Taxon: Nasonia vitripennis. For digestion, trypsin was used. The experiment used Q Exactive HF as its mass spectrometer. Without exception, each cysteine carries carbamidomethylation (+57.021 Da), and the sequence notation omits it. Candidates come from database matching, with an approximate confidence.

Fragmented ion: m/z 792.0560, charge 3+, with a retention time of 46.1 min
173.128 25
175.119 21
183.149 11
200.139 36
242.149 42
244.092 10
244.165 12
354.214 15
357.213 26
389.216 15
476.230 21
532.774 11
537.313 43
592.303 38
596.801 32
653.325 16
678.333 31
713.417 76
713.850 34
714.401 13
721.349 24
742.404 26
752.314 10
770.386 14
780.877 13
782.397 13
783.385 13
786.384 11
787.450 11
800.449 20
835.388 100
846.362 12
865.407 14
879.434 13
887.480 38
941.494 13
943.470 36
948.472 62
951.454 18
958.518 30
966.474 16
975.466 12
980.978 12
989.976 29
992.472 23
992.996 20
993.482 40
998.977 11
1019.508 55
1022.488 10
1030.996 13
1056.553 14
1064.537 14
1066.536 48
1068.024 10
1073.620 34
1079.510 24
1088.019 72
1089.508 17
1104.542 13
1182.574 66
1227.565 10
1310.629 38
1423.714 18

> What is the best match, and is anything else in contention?
AKNEEIEHLQYAINESQTTR
Reliability: 0.99

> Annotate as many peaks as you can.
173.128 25 n/a
175.119 21 y1
183.149 11 n/a
200.139 36 b2
242.149 42 int(LQ)
244.092 10 int(NE)
244.165 12 n/a
354.214 15 n/a
357.213 26 n/a
389.216 15 n/a
476.230 21 b8(2+)
532.774 11 b9(2+)
537.313 43 n/a
592.303 38 y5
596.801 32 b10(2+)
653.325 16 n/a
678.333 31 b11(2+)
713.417 76 n/a
713.850 34 b12(2+)
714.401 13 n/a
721.349 24 y6
742.404 26 n/a
752.314 10 n/a
770.386 14 b13(2+)
780.877 13 n/a
782.397 13 n/a
783.385 13 n/a
786.384 11 precursor-17(3+)
787.450 11 n/a
800.449 20 n/a
835.388 100 y7
846.362 12 n/a
865.407 14 n/a
879.434 13 n/a
887.480 38 n/a
941.494 13 n/a
943.470 36 n/a
948.472 62 y8
951.454 18 b8
958.518 30 n/a
966.474 16 y16(2+)
975.466 12 n/a
980.978 12 n/a
989.976 29 n/a
992.472 23 n/a
992.996 20 n/a
993.482 40 n/a
998.977 11 n/a
1019.508 55 y9
1022.488 10 y17-17(2+)
1030.996 13 y17(2+)
1056.553 14 n/a
1064.537 14 b9
1066.536 48 n/a
1068.024 10 n/a
1073.620 34 n/a
1079.510 24 y18-17(2+)
1088.019 72 y18(2+)
1089.508 17 n/a
1104.542 13 n/a
1182.574 66 y10
1227.565 10 n/a
1310.629 38 y11
1423.714 18 y12

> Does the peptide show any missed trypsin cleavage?
Yes; the enzyme missed 1, after K2.

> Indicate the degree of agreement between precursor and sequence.
Compared with the calculated m/z (792.0593), the error amounts to -4.2 ppm.

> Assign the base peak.
That's y7 at m/z 835.388, in other words the last 7 residues (NESQTTR), charge 1+.

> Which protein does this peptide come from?
Uncharacterized protein (A0A7M7IPD2), residues 2738 to 2757 (shared; other genes: 8).